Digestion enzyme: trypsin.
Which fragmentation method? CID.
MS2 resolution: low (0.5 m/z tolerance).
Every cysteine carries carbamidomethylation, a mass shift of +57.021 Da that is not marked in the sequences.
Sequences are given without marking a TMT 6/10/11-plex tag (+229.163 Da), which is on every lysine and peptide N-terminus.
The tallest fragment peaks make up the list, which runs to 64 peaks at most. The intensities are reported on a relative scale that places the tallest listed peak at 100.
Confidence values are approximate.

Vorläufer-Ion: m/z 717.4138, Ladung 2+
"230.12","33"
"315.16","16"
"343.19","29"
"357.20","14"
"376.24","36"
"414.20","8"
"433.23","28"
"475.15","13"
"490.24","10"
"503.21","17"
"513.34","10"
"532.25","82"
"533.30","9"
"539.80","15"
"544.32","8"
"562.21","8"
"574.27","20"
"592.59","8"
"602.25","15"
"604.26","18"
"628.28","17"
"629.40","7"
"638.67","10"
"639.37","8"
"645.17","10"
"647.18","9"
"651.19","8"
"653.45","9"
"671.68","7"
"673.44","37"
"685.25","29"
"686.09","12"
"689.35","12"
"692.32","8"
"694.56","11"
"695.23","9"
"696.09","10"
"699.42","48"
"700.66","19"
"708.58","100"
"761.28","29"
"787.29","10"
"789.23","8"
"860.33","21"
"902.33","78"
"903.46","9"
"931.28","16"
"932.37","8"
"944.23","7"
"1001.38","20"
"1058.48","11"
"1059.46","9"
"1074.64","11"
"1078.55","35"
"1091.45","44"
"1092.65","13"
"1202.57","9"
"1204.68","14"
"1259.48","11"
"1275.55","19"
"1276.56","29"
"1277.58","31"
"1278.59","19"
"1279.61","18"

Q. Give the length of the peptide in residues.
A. The peptide is 9 residues long.

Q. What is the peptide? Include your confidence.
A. LCAVNDVGK (0.99)

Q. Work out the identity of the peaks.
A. 315.16 (a1), 343.19 (b1), 376.24 (y1), 433.23 (y2), 475.15 (a2), 503.21 (b2), 532.25 (y3), 533.30 (y3 isotope), 574.27 (b3), 647.18 (y4), 673.44 (b4), 708.58 (parent-H2O^2+), 761.28 (y5), 787.29 (b5), 860.33 (y6), 902.33 (b6), 903.46 (b6 isotope), 1001.38 (b7), 1058.48 (b8), 1059.46 (b8 isotope), 1091.45 (y8)

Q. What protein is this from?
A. Protein sidekick-2 (SDK2, Q58EX2), residues 665 to 673.